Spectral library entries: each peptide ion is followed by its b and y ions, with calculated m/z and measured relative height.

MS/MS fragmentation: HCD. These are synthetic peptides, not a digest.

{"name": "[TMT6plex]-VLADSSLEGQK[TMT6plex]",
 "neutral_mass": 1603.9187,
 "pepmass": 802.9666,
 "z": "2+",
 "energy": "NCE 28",
 "mz": [329.239,376.276,442.323,504.334,513.360,561.356,628.387,690.398,715.419,802.451,890.514,915.535,977.547,1044.578,1092.573,1101.599,1163.611,1229.657,1276.695],
 "ab": [28.0,22.0,16.0,4.0,9.0,21.0,26.0,9.0,6.0,100.0,5.0,5.0,21.0,10.0,8.0,3.0,11.0,6.0,16.0],
 "annotation": ["b1+","y1+","b2+","y2+","b3+","y3+","b4+","y4+","b5+","b6+","y6+","b7+","y7+","b8+","y8+","b9+","y9+","b10+","y10+"]}

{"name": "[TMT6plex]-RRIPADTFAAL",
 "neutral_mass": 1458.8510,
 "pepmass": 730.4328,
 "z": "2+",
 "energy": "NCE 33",
 "mz": [203.139,386.271,412.277,469.790,520.314,542.372,593.848,629.367,655.456,664.885,805.409,938.573,1074.594],
 "ab": [2.0,2.0,2.0,100.0,4.0,2.0,6.0,15.0,3.0,17.0,2.0,1.0,1.0],
 "annotation": ["y2+","b1+","b5++","b6++","b7++","b2+","b8++","b9++","b3+","b10++","y8+","b6+","y10+"]}

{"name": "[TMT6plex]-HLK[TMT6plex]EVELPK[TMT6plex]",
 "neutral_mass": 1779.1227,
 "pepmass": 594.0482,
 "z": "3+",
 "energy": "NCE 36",
 "mz": [237.168,367.229,376.276,419.289,473.328,480.313,483.810,533.345,586.413,597.866,650.916,654.408,707.458,715.455,814.524,943.566,1194.725,1307.809],
 "ab": [4.3,26.1,21.7,17.4,100.0,13.0,52.2,30.4,21.7,82.6,21.7,34.8,39.1,21.7,21.7,13.0,13.0,8.7],
 "annotation": ["y2++","b1+","y1+","b3++","y2+","b2+","b4++","b5++","y3+","b6++","y7++","b7++","y8++","y4+","y5+","y6+","b6+","b7+"]}

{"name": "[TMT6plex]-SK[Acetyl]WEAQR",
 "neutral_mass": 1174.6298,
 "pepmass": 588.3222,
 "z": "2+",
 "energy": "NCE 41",
 "mz": [175.119,303.178,317.202,374.215,487.308,501.266,503.257,673.387,689.337,802.430,873.467],
 "ab": [100.0,11.0,18.0,42.0,59.0,2.0,6.0,28.0,10.0,23.0,8.0],
 "annotation": ["y1+","y2+","b1+","y3+","b2+","b6++","y4+","b3+","y5+","b4+","b5+"]}

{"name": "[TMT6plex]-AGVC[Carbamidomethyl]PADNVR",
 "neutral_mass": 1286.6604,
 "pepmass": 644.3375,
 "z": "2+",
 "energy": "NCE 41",
 "mz": [175.119,274.187,301.207,358.229,388.230,457.297,503.257,574.294,617.328,671.347,714.381,785.418,831.378,900.445,930.446,987.468,1014.488],
 "ab": [44.0,10.0,20.0,33.0,100.0,57.0,7.0,3.0,82.0,28.0,2.0,8.0,16.0,34.0,6.0,25.0,17.0],
 "annotation": ["y1+","y2+","b1+","b2+","y3+","b3+","y4+","y5+","b4+","y6+","b5+","b6+","y7+","b7+","y8+","y9+","b8+"]}

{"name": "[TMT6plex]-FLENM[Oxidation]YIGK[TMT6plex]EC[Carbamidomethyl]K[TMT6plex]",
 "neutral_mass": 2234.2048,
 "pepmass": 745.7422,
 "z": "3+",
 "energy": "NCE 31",
 "mz": [377.239,536.306,540.318,596.860,619.365,678.391,733.408,929.994,1079.628],
 "ab": [100.0,50.0,100.0,50.0,50.0,50.0,50.0,50.0,100.0],
 "annotation": ["b1+","y2+","y5++","y6++","b3+","y7++","b4+","y11++","y5+"]}

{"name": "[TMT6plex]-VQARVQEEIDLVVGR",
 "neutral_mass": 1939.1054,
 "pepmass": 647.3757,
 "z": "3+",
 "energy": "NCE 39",
 "mz": [175.119,232.140,329.239,331.209,342.721,430.277,456.285,457.297,520.806,528.334,543.361,585.327,641.869,658.388,699.383,742.415,755.925,771.472,805.459,806.444,854.993,883.504,900.515,1029.557,1157.616,1256.684],
 "ab": [38.0,9.0,12.0,14.0,9.0,8.0,3.0,10.0,8.0,6.0,49.0,18.0,20.0,17.0,100.0,6.0,37.0,13.0,18.0,13.0,3.0,6.0,10.0,6.0,4.0,4.0],
 "annotation": ["y1+","y2+","b1+","y3+","b4++","y4+","b6++","b2+","b7++","b3+","y5+","b8++","b9++","y6+","b10++","y13++","b11++","y7+","b12++","y14++","b13++","b14++","y8+","y9+","y10+","y11+"]}